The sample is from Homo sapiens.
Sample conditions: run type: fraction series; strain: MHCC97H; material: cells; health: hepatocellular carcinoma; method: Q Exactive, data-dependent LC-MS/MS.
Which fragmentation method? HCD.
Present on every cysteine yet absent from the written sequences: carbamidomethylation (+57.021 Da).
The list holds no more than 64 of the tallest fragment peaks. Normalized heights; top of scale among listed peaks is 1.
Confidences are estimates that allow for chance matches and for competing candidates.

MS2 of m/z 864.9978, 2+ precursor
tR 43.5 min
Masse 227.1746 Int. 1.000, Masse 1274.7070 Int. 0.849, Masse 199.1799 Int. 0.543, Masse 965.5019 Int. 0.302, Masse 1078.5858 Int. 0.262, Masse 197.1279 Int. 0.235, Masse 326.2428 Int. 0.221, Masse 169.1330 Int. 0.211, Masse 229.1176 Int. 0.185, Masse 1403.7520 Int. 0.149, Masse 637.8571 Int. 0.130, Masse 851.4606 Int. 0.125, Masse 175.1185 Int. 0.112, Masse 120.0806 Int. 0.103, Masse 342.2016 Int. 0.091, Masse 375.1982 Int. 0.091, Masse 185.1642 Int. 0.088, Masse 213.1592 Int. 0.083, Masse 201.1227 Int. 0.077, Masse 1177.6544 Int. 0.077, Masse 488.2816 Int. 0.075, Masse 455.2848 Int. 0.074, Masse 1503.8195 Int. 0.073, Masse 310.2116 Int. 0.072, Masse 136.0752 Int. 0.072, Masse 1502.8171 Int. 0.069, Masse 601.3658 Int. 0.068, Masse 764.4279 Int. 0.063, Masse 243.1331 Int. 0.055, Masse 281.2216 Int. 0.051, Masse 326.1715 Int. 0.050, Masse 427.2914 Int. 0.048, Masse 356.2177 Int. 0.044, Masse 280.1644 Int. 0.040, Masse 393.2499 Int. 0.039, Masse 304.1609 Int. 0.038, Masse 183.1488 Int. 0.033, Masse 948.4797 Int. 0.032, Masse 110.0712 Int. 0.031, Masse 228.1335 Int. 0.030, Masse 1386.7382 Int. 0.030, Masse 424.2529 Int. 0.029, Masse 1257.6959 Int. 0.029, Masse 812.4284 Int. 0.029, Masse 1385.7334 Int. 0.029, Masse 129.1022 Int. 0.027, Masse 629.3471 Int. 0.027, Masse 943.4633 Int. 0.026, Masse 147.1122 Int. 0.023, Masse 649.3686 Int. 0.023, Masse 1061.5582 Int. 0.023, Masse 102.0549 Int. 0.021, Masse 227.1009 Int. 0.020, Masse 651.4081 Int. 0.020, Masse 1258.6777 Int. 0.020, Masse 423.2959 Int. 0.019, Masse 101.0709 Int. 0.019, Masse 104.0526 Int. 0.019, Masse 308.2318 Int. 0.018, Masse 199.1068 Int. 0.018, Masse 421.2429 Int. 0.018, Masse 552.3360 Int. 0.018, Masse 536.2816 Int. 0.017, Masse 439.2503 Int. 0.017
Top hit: LLVEPVINSYLLAER [high]
Calculated mass: 1727.9822 Da
Precursor error: -0.7 ppm
Explained intensity: 90%
Protein: Protein-glutamine gamma-glutamyltransferase 2 (TGM2, P21980)
Residues: 566-580
Stretches of unproven order: none
Ion assignments:
Masse 227.1746 Int. 1.000 (b2), Masse 1274.7070 Int. 0.849 (y11), Masse 199.1799 Int. 0.543 (a2), Masse 965.5019 Int. 0.302 (y8), Masse 1078.5858 Int. 0.262 (y9), Masse 197.1279 Int. 0.235 (internal-PV), Masse 326.2428 Int. 0.221 (b3), Masse 169.1330 Int. 0.211 (internal-PV-CO), Masse 229.1176 Int. 0.185 (internal-VE), Masse 1403.7520 Int. 0.149 (y12), Masse 637.8571 Int. 0.130 (y11 2+), Masse 851.4606 Int. 0.125 (y7), Masse 175.1185 Int. 0.112 (y1), Masse 120.0806 Int. 0.103 (?), Masse 342.2016 Int. 0.091 (internal-LVE), Masse 375.1982 Int. 0.091 (y3), Masse 185.1642 Int. 0.088 (internal-LV-CO), Masse 213.1592 Int. 0.083 (internal-LV), Masse 201.1227 Int. 0.077 (internal-VE-CO), Masse 1177.6544 Int. 0.077 (y10), Masse 488.2816 Int. 0.075 (y4), Masse 455.2848 Int. 0.074 (b4), Masse 1503.8195 Int. 0.073 (y13 iso1), Masse 310.2116 Int. 0.072 (internal-PVI), Masse 136.0752 Int. 0.072 (imm Y), Masse 1502.8171 Int. 0.069 (y13), Masse 601.3658 Int. 0.068 (y5), Masse 764.4279 Int. 0.063 (y6), Masse 243.1331 Int. 0.055 (?), Masse 281.2216 Int. 0.051 (?), Masse 326.1715 Int. 0.050 (internal-VEP), Masse 427.2914 Int. 0.048 (a4), Masse 356.2177 Int. 0.044 (?), Masse 280.1644 Int. 0.040 (?), Masse 393.2499 Int. 0.039 (?), Masse 304.1609 Int. 0.038 (y2), Masse 183.1488 Int. 0.033 (?), Masse 948.4797 Int. 0.032 (y8-NH3), Masse 110.0712 Int. 0.031 (?), Masse 228.1335 Int. 0.030 (internal-IN), Masse 1386.7382 Int. 0.030 (y12-H2O iso1), Masse 424.2529 Int. 0.029 (internal-PVIN), Masse 1257.6959 Int. 0.029 (?), Masse 812.4284 Int. 0.029 (?), Masse 1385.7334 Int. 0.029 (y12-H2O), Masse 129.1022 Int. 0.027 (?), Masse 629.3471 Int. 0.027 (y11-NH3 2+), Masse 943.4633 Int. 0.026 (?), Masse 147.1122 Int. 0.023 (?), Masse 649.3686 Int. 0.023 (?), Masse 1061.5582 Int. 0.023 (y9-NH3), Masse 102.0549 Int. 0.021 (imm E), Masse 227.1009 Int. 0.020 (internal-EP), Masse 651.4081 Int. 0.020 (b6), Masse 1258.6777 Int. 0.020 (?), Masse 423.2959 Int. 0.019 (?), Masse 101.0709 Int. 0.019 (?), Masse 104.0526 Int. 0.019 (?), Masse 308.2318 Int. 0.018 (b3-H2O), Masse 199.1068 Int. 0.018 (internal-EP-CO), Masse 421.2429 Int. 0.018 (?), Masse 552.3360 Int. 0.018 (b5), Masse 536.2816 Int. 0.017 (?), Masse 439.2503 Int. 0.017 (internal-LVEP)